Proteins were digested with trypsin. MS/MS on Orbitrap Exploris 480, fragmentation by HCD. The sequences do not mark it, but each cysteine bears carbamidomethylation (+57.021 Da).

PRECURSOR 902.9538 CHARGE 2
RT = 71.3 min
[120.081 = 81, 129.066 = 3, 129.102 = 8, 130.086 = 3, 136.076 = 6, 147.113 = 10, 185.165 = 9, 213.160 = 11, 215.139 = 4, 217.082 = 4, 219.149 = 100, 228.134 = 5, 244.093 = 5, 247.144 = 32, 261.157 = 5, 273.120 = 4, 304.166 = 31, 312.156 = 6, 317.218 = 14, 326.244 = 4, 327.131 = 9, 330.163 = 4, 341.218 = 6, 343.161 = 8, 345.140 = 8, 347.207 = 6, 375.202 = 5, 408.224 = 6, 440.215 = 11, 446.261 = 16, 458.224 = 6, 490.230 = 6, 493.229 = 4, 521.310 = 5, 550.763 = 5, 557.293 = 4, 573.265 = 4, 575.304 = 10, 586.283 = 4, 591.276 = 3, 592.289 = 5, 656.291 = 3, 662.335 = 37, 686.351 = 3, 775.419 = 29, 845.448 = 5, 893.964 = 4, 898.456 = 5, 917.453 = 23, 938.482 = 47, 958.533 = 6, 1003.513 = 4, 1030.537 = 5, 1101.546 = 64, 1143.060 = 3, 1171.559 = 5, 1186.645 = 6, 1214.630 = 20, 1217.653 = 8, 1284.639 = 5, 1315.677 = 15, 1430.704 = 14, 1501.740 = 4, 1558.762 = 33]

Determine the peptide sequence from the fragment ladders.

Taking the precursor at m/z 902.9538 with its charge of 2+, we get a neutral mass of 1803.893 Da.

Here is the y series, read from the C-terminus and starting from water plus a proton (19.018):
y1 147.113: +128.095 = K
y3 317.218: +170.105 = a mass that would fit A + V, or G + L/I
y4 446.261: +129.043 = E
y5 575.304: +129.043 = E
y6 662.335: +87.031 = S
y7 775.419: +113.084 = L/I
y8 938.482: +163.063 = Y
y9 1101.546: +163.064 = Y
y10 1214.630: +113.084 = L/I
y11 1315.677: +101.047 = T
y12 1430.704: +115.027 = D
y13 1501.740: +71.036 = A
y14 1558.762: +57.022 = G
Remainder from the last y ion to MH+: 246.14 = a mass that would fit F + V

Reading the b ions from the N-terminus, with a proton (1.007) as the start:
b2 247.144: +246.137 = a mass that would fit F + V
b3 304.166: +57.022 = G
b4 375.202: +71.036 = A
b5 490.230: +115.028 = D
b6 591.276: +101.046 = T

Reading, N- to C-terminus: {246.137}GADTLYYLSEE{170.105}K (unresolved stretches are given as masses). Mass does not tell L from I, so L stands for either.

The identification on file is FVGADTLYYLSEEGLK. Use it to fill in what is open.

FV accounts for the 246.137 gap (calc. 246.137).
GL accounts for the 170.105 gap (calc. 170.106).
The peptide's calculated mass is 1803.893 Da.

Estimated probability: 0.99
Annotation:
120.08	immonium F
129.07	int(GA)
129.10	y1-H2O
130.09	y1-NH3
136.08	immonium Y
147.11	y1
215.14	int(TL)
217.08	int(DT)
219.15	a2
228.13	int(VGA)
244.09	int(GAD)
247.14	b2
304.17	b3
312.16	int(DTL-H2O)
317.22	y3
327.13	int(YY)
330.16	int(DTL)
343.16	int(VGAD)
345.14	int(GADT)
347.21	a4
375.20	b4
440.22	int(LYY)
446.26	y4
490.23	b5
493.23	int(DTLY)
557.29	y5-H2O
573.27	b6-H2O
575.30	y5
591.28	b6
662.34	y6
686.35	b7-H2O
775.42	y7
938.48	y8
1101.55	y9
1214.63	y10
1315.68	y11
1430.70	y12
1501.74	y13
1558.76	y14